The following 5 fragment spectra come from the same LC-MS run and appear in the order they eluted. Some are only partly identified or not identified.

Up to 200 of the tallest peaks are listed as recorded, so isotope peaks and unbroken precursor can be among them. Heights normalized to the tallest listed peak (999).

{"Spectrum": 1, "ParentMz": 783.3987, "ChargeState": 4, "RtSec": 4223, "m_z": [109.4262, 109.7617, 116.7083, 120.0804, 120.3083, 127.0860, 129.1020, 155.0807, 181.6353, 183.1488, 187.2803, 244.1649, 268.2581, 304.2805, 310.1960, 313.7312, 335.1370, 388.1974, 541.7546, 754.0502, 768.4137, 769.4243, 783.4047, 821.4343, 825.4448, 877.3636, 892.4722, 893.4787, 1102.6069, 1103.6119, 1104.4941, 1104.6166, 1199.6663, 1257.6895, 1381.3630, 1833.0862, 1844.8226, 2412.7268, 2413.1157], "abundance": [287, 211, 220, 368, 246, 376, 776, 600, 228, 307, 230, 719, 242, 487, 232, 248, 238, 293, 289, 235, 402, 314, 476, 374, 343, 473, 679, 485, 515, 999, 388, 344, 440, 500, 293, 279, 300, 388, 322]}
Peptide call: KC[Carbamidomethyl]VSC[Carbamidomethyl]QNLNPSNKELVGPPLAETVFTPK with an M+3 precursor (tentative) or KC[Carbamidomethyl]VSC[Carbamidomethyl]QNLNPSN[Deamidated]KELVGPPLAETVFTPK with an M+2 precursor (doubtful)
Either deamidation, or the instrument picked a heavier isotope.
Assignments for the leading candidate: 244.1649 -> y2, 821.4343 -> y7, 892.4722 -> y8, 1102.6069 -> y10, 1199.6663 -> y11, 388.1974 -> b3, 877.3636 -> b7, 1104.4941 -> b9, 129.1020 -> y1-H2O, 120.0804 -> immonium F, 893.4787 -> y8 isotope, 1103.6119 -> y10 isotope, 1104.6166 -> y10 2nd isotope

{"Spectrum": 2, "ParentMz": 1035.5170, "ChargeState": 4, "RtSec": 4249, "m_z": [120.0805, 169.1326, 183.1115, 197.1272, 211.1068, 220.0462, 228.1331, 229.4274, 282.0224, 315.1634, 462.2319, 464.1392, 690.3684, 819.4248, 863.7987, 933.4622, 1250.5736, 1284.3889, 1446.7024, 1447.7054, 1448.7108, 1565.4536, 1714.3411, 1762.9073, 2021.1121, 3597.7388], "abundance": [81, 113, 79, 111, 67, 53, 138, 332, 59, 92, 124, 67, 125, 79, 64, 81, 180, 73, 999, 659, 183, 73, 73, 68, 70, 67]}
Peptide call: LNSFIQVDAPDQKGTEIKPGQNNPVPVSETNESSIVER with an M+2 precursor (doubtful) or LNSFIQVDAPDQKGTEIKPGQN[Deamidated]NPVPVSETNESSIVER with an M+1 precursor (doubtful) or LNSFIQVDAPDQKGTEIKPGQNN[Deamidated]PVPVSETNESSIVER with an M+1 precursor (doubtful)
Either deamidation, or the instrument picked a heavier isotope.
Assignments for the leading candidate: 690.3684 -> y6, 819.4248 -> y7, 933.4622 -> y8, 1250.5736 -> y11, 1446.7024 -> y13, 228.1331 -> b2, 315.1634 -> b3, 462.2319 -> b4, 211.1068 -> b2-NH3, 169.1326 -> int(PV-CO), 197.1272 -> int(PV), 120.0805 -> immonium F, 1447.7054 -> y13 isotope, 1448.7108 -> y13 2nd isotope

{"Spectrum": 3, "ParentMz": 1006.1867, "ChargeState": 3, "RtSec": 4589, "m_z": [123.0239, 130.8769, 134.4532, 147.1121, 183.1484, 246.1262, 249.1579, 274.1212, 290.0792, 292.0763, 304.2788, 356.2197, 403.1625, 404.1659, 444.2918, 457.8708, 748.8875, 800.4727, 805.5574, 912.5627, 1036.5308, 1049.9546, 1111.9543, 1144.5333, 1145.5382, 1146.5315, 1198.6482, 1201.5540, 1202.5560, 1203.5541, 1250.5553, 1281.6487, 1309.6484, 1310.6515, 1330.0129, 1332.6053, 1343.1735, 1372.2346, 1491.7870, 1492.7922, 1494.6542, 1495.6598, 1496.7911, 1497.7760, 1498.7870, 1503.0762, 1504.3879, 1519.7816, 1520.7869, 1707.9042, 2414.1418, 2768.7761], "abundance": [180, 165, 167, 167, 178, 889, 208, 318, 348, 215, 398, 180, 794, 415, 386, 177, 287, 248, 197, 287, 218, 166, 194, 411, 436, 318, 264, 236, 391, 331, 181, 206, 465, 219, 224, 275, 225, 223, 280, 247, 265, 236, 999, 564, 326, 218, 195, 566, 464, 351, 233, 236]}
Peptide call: C[Carbamidomethyl]LPEPERQLSVPIPGGSNGDIQQVGVIR with an M+1 precursor (tentative)
Assignments: 444.2918 -> y4, 912.5627 -> y8, 1198.6482 -> y11, 1496.7911 -> y15, 748.8875 -> y15++, 274.1212 -> b2, 1309.6484 -> b11, 1519.7816 -> b13, 246.1262 -> a2, 1281.6487 -> a11, 1491.7870 -> a13, 1310.6515 -> b11 isotope, 1492.7922 -> a13 isotope, 1520.7869 -> b13 isotope

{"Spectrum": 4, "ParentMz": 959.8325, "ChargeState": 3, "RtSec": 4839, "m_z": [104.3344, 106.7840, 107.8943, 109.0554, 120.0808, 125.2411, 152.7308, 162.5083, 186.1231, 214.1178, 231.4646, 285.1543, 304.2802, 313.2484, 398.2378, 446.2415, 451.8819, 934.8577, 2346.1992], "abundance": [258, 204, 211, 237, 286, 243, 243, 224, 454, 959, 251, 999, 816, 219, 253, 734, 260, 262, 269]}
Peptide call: NVAIFTAGQESPIILRDGNGTIYPMAK with an M+1 precursor (doubtful) or NVAIFTAGQESPIILRDGN[Deamidated]GTIYPMAK (doubtful)
Either deamidation, or the instrument picked a heavier isotope.
Assignments for the leading candidate: 446.2415 -> y4, 214.1178 -> b2, 285.1543 -> b3, 398.2378 -> b4, 186.1231 -> a2, 120.0808 -> immonium F

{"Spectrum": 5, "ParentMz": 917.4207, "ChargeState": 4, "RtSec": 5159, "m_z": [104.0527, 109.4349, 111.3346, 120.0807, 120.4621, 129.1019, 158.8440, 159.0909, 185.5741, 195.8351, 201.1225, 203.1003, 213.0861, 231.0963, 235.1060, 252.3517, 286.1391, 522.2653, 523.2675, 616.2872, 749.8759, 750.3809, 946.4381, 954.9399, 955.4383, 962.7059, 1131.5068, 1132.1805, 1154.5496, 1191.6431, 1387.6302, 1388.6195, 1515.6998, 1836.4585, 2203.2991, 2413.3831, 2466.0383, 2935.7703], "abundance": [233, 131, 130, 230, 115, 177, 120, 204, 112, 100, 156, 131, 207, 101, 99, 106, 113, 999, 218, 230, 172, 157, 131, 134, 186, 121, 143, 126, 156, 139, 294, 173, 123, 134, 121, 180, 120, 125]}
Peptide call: TEPMAWNETADLGLDIGAQGEPLGYRQDDPSYR with an M+1 precursor (doubtful) or TEPMAWNETADLGLDIGAQGEPLGYRQ[Deamidated]DDPSYR (doubtful) or TEPMAWNETADLGLDIGAQ[Deamidated]GEPLGYRQDDPSYR (doubtful)
Assignments for the leading candidate: 522.2653 -> y4, 954.9399 -> y17++, 231.0963 -> b2, 946.4381 -> y17-NH3++, 213.0861 -> b2-H2O, 203.1003 -> a2, 286.1391 -> int(DLG), 104.0527 -> immonium M, 159.0909 -> immonium W, 523.2675 -> y4 isotope, 955.4383 -> y17++ isotope

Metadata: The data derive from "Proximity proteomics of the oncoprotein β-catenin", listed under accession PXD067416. Material from Homo sapiens was analysed. Sample details: strain: HEK293T; material: cells, streptavidin pull-down of biotinylated proteins; treatment: biotin; dose: 500 µM biotin; time: 0.5 h biotin labelling; medium: DMEM with 10% fetal bovine serum. Digestion enzyme: trypsin. The measurements used LTQ Orbitrap Velos as the mass spectrometer and HCD for fragmentation.